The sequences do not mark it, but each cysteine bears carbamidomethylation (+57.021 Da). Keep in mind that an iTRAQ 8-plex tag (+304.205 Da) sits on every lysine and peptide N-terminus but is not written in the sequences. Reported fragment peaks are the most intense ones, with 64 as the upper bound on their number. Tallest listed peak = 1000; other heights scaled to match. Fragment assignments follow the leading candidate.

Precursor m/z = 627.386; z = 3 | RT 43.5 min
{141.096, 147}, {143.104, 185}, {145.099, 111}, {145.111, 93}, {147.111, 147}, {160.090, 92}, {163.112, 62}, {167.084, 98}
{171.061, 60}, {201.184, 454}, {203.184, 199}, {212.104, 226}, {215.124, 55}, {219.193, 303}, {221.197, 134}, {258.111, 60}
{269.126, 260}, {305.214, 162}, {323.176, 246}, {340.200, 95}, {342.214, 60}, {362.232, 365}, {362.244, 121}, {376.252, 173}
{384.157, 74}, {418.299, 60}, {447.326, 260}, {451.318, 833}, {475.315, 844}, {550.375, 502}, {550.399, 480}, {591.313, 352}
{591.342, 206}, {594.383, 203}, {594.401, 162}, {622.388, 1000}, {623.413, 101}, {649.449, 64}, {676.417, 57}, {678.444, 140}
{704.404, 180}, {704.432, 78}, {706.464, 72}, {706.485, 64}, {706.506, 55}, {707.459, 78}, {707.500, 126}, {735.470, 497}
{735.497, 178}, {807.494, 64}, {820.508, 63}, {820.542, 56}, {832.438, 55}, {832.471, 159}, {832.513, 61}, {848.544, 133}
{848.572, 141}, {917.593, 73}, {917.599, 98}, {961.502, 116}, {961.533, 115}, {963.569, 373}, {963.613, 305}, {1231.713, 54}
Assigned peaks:
622.388	b3
475.315	b2
451.318	y1
550.375	y2
735.470	b4
963.569	b6
362.232	b1
447.326	a2
594.383	a3
848.544	b5
649.449	y3
706.485	y4
820.508	y5
1231.713	b9
Interpretation: GLFIIDPNGVVK
ID confidence: firm
Mods: only the fixed ones; Matched intensity: 42%; Bond coverage: 11 of 11; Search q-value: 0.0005; Neutral mass: 1879.136 Da; Residues whose order the peaks leave open: none

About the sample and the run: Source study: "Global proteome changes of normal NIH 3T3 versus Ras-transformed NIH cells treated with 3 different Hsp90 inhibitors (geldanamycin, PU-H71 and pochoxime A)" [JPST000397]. The sample was sourced from Mus musculus. The sample: material: cultured fibroblast cells; time: 24 h treatment; medium: DMEM with 10% fetal bovine serum; mixed in run: normal NIH-3T3 and Ras-transformed NIH-3T3 cells treated with vehicle (DMSO), geldanamycin, PU-H71 or pochoxime A. The protease here was trypsin. Instrument: TripleTOF 5600.